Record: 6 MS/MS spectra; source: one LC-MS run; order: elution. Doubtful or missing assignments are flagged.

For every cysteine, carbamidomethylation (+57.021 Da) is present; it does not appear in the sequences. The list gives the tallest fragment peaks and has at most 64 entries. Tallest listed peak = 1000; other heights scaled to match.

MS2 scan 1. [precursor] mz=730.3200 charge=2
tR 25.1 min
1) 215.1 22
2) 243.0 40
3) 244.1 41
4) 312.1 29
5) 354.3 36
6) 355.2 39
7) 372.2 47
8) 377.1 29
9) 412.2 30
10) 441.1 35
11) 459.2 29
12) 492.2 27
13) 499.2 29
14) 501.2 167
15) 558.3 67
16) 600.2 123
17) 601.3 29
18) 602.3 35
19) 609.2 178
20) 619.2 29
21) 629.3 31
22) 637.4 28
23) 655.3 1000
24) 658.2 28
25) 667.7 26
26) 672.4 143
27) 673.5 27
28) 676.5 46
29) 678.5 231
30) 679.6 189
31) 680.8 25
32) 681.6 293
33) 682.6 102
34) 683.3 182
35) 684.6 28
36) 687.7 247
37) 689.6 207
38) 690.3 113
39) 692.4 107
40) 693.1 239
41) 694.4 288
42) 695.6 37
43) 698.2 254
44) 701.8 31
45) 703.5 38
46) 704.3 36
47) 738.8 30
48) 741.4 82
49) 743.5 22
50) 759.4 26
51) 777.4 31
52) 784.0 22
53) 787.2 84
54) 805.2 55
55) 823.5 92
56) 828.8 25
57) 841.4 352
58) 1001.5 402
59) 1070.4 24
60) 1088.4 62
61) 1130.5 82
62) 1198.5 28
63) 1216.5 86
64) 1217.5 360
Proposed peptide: LESECS[+27.9949]APGEQPK, probability 85%; else another sequence or form, probability 15%
Peak annotations:
y2 244.1
y3 372.2
y5 558.3
y6 655.3
y8 841.4
y9 1001.5
y10 1130.5
y11 1217.5
y11^2+ 609.2
b2 243.0
b4 459.2
b5 619.2
b7 805.2
b10 1088.4
b11 1216.5
y3-H2O 354.3
y3-NH3 355.2
y6-H2O 637.4
y8-H2O 823.5
y11-H2O^2+ 600.2
b3-H2O 312.1
b4-H2O 441.1
b7-H2O 787.2
b10-H2O 1070.4
b11-H2O 1198.5
a2 215.1
a7 777.4
y4 or y9^2+ 501.2

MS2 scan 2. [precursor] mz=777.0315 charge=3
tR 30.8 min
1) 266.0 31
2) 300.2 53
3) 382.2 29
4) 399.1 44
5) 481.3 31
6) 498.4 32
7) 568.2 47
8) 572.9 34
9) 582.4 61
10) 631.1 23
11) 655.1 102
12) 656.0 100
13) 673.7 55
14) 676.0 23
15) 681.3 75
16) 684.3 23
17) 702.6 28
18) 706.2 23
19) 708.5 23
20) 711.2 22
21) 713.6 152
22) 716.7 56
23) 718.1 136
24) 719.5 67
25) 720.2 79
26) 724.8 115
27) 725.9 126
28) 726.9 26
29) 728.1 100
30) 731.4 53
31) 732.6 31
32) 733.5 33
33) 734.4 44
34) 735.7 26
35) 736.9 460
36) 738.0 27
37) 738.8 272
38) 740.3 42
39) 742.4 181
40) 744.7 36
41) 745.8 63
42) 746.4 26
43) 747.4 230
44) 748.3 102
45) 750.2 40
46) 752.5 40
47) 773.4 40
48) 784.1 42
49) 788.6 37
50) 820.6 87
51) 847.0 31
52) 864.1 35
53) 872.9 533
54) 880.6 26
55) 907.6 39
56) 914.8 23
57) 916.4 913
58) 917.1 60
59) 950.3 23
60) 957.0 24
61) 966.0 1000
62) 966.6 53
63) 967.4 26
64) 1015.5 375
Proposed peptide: NGQVVSPQSAPACAENKN[+0.9840]DVSR, probability 50%; else NGQVVSPQSAPACAEN[+0.9840]KNDVSR, probability 35%; else another sequence or form, probability 15%
Peak annotations under the best match:
y6 719.5
y12^2+ 681.3
y16^2+ 872.9
y17^2+ 916.4
y18^2+ 966.0
y19^2+ 1015.5
b3 300.2
b4 399.1
b4-NH3 382.2

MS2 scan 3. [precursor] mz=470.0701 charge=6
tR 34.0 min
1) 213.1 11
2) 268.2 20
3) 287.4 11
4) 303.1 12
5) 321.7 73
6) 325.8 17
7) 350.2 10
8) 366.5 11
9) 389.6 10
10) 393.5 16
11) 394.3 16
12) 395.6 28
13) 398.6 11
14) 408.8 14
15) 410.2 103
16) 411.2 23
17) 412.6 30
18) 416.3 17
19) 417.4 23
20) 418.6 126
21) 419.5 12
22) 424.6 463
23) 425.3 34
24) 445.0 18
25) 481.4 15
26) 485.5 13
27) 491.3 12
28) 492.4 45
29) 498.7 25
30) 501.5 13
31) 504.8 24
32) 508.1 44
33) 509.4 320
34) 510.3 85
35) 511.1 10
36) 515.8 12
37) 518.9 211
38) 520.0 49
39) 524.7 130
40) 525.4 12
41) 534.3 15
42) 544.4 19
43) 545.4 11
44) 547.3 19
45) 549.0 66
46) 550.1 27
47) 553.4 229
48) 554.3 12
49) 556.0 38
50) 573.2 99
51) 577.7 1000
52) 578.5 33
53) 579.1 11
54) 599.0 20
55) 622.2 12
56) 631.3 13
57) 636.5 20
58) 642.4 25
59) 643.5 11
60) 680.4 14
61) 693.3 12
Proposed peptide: KIPAVPN[+0.9840]GTAAHGEAEPHGGHSGPELQR, probability 65%; else another sequence or form, probability 35%
Peak annotations:
y5 642.4
y5^2+ 321.7
y12^2+ 636.5
y16^3+ 553.4
b4 410.2
b5 509.4
b5-NH3 492.4
b4 isotope 411.2
b5 isotope 510.3
y5 isotope 643.5

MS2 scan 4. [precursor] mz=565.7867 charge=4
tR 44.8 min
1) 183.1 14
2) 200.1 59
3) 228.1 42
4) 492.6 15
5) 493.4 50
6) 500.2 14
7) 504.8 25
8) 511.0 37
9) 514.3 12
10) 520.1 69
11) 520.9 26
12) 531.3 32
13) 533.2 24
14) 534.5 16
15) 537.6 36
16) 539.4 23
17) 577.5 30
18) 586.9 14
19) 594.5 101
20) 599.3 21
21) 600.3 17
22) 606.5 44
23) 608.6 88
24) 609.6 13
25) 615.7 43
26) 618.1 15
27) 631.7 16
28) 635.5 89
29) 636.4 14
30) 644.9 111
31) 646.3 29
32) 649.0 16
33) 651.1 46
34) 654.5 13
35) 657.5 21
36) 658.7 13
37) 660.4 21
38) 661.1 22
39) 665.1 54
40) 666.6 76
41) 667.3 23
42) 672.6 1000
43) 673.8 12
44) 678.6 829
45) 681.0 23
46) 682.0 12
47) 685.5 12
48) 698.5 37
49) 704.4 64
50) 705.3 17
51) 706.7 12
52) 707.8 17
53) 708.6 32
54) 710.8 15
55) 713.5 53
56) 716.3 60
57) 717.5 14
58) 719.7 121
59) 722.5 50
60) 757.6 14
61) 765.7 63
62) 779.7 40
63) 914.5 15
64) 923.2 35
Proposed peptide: [+27.9949]-NLTSSSLNDISDKPEKDQLK, probability 30%; else NLTSS[+27.9949]SLNDISDKPEKDQLK, probability 30%; else NLTS[+27.9949]SSLNDISDKPEKDQLK, probability 15%; else NLT[+27.9949]SSSLNDISDKPEKDQLK, probability 10%; else another sequence or form, probability 15%
Peak annotations under the best match:
y10^2+ 594.5
y11^2+ 651.1
y12^2+ 708.6
y13^2+ 765.7
y17^3+ 635.5
b5 531.3
a2 228.1

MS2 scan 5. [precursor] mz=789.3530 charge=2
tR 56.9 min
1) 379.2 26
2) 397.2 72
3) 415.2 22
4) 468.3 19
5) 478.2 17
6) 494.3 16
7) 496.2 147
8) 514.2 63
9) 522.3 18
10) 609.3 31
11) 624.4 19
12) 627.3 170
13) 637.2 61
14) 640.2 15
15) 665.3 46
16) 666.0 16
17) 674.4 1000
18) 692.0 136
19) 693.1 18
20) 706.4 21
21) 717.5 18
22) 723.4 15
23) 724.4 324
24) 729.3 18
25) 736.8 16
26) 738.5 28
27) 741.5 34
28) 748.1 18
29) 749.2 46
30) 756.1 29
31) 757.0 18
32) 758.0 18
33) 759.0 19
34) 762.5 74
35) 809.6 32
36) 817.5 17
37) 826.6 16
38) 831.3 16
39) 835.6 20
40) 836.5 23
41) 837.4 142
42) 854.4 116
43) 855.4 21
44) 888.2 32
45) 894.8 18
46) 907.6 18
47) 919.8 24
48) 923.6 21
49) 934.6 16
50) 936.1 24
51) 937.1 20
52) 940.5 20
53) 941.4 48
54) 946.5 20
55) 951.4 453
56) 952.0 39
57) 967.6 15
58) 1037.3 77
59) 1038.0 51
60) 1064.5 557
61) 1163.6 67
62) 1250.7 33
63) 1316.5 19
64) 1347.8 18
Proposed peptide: DDPSVINISDEMS[+27.9949]K, probability 90%
Peak annotations:
y5 637.2
y6 724.4
y7 837.4
y8 951.4
y9 1064.5
y10 1163.6
y11 1250.7
y12^2+ 674.4
b4 415.2
b5 514.2
b6 627.3
b7 741.5
b8 854.4
b9 941.4
y6-H2O 706.4
b4-H2O 397.2
b5-H2O 496.2
b6-H2O 609.3
b8-H2O 836.5
b9-H2O 923.6
b8 isotope 855.4

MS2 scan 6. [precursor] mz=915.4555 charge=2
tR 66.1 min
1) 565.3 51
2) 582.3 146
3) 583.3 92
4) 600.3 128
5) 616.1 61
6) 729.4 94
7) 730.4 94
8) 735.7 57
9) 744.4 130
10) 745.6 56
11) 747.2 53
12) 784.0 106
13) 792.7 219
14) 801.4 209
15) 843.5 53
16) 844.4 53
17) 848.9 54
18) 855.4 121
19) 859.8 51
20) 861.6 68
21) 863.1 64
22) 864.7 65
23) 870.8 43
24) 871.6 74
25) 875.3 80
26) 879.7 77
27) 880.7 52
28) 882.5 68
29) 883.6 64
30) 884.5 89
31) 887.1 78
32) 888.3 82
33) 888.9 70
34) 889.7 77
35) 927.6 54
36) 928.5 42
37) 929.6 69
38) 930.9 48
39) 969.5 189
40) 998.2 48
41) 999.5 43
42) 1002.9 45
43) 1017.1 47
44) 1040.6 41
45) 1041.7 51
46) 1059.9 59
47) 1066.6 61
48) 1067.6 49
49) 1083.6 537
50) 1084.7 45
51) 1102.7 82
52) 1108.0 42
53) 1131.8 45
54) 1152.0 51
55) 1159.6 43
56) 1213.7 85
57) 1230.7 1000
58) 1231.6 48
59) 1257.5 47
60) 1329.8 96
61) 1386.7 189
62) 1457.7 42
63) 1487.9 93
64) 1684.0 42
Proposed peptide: DLNTGVFNNQE[-18.0106]NEILK, probability 55%; else DLNTGVFNNQENE[-18.0106]ILK, probability 25%; else another sequence or form, probability 20%
Peak annotations under the best match:
y7 855.4
y8 969.5
y9 1083.6
y10 1230.7
y11 1329.8
y12 1386.7
y13 1487.9
y13^2+ 744.4
y14^2+ 801.4
b6 600.3
b13 1457.7
b15 1684.0
y9-NH3 1066.6
b6-H2O 582.3
b7-H2O 729.4
b7-NH3 730.4
b8-H2O 843.5
y9-NH3 isotope 1067.6
y9 isotope 1084.7
y10 isotope 1231.6

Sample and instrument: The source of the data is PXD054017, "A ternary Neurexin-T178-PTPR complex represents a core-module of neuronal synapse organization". Species in the dataset: Mus musculus and Rattus norvegicus. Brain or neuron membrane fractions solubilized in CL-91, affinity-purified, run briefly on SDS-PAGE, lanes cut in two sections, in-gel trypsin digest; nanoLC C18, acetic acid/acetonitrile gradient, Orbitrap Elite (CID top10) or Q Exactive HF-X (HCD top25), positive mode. Conditions of this sample: material: brain membrane fraction; treatment: affinity purification with anti-TAFA2; method: Orbitrap Elite, CID top10. Digestion: trypsin. Precursors were fragmented using CID. The fragment scans are low resolution (about ±0.5 m/z).